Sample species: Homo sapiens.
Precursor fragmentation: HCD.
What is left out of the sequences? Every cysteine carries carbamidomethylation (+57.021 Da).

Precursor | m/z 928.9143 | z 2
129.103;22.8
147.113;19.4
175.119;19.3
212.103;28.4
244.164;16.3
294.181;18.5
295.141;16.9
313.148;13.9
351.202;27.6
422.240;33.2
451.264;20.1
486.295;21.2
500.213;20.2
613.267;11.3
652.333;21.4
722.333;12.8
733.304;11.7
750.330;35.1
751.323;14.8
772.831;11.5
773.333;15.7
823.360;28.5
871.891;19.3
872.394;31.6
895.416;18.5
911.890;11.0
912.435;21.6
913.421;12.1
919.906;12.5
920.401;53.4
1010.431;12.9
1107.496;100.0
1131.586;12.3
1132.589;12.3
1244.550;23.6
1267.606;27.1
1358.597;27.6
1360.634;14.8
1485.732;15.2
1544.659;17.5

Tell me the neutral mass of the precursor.
1855.814 Da; that is (m/z − 1.00728) times 2.

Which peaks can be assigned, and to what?
1107.496 y10; 920.401 precursor-NH3++; 750.330 b6; 422.240 y4; 872.394 y15++ isotope; 823.360 y14++; 212.103 b2; 1358.597 y12; 351.202 y3; 1244.550 y11; 129.103 y1-H2O; 652.333 y6; 147.113 y1; 871.891 y15++; 895.416 y8; 294.181 y2; 1544.659 y13; 295.141 b3-H2O; 773.333 y13++ isotope; 313.148 b3; 1010.431 y9; 722.333 a6; 919.906 precursor-H2O++; 733.304 b6-NH3; 772.831 y13++; 613.267 b5

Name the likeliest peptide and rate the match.
NPTWNHPDQDTEAGFK
Est. probability: 99%

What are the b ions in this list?
b2, b3, b5 and b6.

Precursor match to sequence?
The computed m/z is 928.9135; the error is therefore +0.8 ppm.

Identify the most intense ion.
The annotation at m/z 1107.496 is y10, which stands for the last 10 residues (PDQDTEAGFK), charge 1+.

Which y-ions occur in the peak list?
y1, y2, y3, y4, y6, y8, y9, y10, y11, y12, y13, y14 and y15.